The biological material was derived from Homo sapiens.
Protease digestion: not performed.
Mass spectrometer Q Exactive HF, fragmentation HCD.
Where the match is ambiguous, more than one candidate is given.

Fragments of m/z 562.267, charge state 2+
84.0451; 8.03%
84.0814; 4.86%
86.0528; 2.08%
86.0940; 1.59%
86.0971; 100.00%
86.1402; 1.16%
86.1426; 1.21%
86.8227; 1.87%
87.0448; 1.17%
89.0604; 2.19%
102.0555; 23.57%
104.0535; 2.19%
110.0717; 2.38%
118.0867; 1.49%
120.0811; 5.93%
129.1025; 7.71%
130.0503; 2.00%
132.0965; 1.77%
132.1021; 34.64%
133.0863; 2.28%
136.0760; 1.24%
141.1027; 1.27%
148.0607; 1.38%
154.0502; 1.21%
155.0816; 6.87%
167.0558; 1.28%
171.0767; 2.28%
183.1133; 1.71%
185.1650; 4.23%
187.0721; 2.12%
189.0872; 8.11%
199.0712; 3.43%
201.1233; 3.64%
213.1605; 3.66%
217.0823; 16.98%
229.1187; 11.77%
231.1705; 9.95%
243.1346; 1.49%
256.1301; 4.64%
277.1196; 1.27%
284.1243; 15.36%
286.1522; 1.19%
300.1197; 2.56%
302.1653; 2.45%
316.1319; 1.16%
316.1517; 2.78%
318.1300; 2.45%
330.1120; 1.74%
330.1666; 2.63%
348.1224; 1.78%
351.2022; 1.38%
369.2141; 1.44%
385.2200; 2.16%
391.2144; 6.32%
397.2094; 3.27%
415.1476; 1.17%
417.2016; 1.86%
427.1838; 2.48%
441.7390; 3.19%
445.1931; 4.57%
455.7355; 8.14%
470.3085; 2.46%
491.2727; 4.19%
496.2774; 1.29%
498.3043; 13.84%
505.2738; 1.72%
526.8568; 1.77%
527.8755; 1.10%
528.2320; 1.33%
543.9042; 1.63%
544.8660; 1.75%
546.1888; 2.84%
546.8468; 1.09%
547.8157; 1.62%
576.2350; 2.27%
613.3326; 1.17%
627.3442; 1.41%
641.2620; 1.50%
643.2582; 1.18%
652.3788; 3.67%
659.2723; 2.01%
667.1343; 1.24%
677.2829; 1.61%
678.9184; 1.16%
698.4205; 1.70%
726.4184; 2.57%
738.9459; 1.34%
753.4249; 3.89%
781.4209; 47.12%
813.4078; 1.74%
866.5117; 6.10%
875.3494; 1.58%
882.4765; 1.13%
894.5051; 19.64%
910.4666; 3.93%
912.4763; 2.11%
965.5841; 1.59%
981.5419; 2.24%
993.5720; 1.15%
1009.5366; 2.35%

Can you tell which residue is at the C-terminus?
L/I, leucine or isoleucine.

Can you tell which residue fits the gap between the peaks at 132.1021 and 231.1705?
Subtraction gives 99.0684, which matches the residue mass of valine (V) (99.0684).

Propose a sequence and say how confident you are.
  SELDMTSEVL (very strong, 99%)

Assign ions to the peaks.
y1 132.1021, y2 231.1705, b2 217.0823, b3 330.1666, b4 445.1931, b5 576.2350, b6 677.2829, y2-H2O 213.1605, b2-H2O 199.0712, b4-H2O 427.1838, b6-H2O 659.2723, b8-H2O 875.3494, a2 189.0872, a4 417.2016, int TSE-H2O 300.1197, int SEV 316.1517, int TSE 318.1300, int DMT-H2O 330.1120, int DMT 348.1224, Imm-E-H2O 84.0451, Imm-L/I 86.0971, Imm-E 102.0555, Imm-M 104.0535

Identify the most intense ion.
Peak m/z 86.0971 -> Imm-L/I: the immonium ion of leucine or isoleucine.

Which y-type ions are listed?
y1 and y2.

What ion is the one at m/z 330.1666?
m/z 330.1666 is labelled b3, which refers to the first 3 residues (SEL), charge 1+.